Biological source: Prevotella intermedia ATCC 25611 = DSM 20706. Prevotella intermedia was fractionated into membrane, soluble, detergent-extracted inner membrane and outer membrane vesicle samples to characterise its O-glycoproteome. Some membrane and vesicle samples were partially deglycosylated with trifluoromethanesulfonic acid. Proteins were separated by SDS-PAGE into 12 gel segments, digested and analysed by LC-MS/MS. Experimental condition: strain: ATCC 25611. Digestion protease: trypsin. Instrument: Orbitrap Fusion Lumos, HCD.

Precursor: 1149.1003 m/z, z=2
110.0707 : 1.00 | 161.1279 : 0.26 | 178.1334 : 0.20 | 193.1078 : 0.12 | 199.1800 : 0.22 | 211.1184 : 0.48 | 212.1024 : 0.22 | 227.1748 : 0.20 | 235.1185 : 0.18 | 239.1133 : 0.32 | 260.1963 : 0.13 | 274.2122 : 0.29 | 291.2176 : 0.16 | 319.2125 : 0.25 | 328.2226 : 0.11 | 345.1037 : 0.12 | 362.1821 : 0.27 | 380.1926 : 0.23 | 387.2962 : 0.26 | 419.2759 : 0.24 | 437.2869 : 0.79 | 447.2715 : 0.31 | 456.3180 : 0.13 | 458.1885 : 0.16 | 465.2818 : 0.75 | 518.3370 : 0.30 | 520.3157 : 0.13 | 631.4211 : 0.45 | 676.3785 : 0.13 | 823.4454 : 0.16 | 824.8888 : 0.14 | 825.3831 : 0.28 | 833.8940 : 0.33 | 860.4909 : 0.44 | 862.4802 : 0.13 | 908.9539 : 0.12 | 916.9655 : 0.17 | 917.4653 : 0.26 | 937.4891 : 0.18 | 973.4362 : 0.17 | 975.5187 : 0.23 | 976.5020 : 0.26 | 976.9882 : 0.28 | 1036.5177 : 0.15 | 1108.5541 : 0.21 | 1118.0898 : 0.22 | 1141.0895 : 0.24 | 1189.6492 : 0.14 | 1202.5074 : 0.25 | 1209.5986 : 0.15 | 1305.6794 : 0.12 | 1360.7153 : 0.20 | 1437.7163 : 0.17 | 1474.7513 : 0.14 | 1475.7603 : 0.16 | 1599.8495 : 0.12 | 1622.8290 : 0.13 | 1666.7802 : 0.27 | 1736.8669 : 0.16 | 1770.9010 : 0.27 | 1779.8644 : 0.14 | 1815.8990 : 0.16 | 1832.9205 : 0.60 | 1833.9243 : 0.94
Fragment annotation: none made
Best match: no peptide assigned